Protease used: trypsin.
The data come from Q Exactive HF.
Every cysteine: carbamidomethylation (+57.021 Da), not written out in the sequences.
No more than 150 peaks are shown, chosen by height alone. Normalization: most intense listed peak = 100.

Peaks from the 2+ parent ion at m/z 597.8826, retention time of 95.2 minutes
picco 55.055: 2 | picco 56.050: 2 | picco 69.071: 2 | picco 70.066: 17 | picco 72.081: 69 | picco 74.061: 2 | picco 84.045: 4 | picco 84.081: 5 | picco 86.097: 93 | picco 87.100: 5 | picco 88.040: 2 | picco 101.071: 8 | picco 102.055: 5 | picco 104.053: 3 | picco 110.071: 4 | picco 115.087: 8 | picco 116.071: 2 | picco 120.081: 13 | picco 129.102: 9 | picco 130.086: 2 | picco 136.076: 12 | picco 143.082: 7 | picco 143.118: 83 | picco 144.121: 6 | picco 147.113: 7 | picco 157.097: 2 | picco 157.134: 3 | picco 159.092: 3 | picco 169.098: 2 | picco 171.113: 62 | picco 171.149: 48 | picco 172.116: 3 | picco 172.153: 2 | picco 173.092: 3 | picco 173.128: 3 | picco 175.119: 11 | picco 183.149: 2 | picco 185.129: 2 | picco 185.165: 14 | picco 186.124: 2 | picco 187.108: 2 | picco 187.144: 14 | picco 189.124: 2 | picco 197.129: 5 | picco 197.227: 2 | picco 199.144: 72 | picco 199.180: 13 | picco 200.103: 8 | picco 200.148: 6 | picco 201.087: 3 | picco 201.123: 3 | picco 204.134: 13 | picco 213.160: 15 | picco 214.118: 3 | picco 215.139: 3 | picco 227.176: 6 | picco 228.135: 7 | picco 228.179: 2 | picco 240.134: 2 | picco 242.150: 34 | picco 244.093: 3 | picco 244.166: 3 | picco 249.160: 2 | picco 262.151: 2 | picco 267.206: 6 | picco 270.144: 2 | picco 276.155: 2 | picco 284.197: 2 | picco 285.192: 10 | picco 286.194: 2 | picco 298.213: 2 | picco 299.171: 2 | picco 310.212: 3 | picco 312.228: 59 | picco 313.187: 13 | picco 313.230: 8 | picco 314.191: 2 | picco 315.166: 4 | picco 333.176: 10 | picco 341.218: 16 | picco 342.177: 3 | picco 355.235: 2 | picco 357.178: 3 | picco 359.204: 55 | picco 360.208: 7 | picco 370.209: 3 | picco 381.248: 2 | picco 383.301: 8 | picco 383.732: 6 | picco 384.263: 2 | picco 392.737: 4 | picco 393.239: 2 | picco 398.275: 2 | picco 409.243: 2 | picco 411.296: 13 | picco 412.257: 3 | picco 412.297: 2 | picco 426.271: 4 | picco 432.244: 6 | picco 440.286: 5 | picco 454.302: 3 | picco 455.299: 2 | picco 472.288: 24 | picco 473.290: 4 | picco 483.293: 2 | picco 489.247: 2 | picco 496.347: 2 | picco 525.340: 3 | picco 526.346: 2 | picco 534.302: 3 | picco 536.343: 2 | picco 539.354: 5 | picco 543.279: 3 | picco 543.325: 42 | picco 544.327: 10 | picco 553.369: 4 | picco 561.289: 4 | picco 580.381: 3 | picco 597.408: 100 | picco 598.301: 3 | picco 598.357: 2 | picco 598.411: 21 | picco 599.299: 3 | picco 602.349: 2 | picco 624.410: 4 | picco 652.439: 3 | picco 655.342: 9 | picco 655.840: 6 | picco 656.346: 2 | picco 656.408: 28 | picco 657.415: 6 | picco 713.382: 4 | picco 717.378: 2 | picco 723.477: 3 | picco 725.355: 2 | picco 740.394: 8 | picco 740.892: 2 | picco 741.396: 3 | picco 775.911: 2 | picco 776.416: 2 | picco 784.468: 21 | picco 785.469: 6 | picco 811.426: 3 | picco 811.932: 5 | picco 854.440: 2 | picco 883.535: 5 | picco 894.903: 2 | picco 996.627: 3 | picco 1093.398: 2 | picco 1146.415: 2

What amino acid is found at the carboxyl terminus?
The residue is arginine (R).

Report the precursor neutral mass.
1193.751 Da, found by subtracting 1.00728 from the m/z and multiplying the difference by 2.

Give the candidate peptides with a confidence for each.
VVLVQLAIPSR
Match confidence: very strong
Could also be: none

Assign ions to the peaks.
70.066,P immonium
72.081,V immonium
84.045,Q-NH3 immonium
86.097,L/I immonium
87.100,L/I immonium iso1
101.071,Q immonium
157.134,int. LA-CO
171.149,a2
172.153,a2 iso1
175.119,y1
185.129,int. LA
185.165,int. VL-CO
199.144,b2
200.148,b2 iso1
213.160,int. VL
228.135,int. VQ
262.151,y2
298.213,int. LAI
312.228,b3
313.230,b3 iso1
341.218,int. LVQ
342.177,y3-NH3
359.204,y3
360.208,y3 iso1
383.301,a4
383.732,y7-H2O 2+
392.737,y7 2+
393.239,y7 2+ iso1
411.296,b4
412.257,int. VQLA
412.297,b4 iso1
426.271,int. QLAI
440.286,int. VLVQ
454.302,int. LVQL
472.288,y4
473.290,y4 iso1
539.354,b5
543.325,y5
544.327,y5 iso1
652.439,b6
656.408,y6
657.415,y6 iso1
723.477,b7
784.468,y7
785.469,y7 iso1
883.535,y8
996.627,y9
Probable second peptide in the scan: AVAAGILQDVHDAVVEGK, charge 3, m/z 597.99; its peaks: y1 147.113, b2 171.113, y2 204.134, b3 242.150, b4 313.187, y3 333.176, b5 370.209, y4 432.244, b6 483.293, y6 602.349, y7 717.378, y8 854.440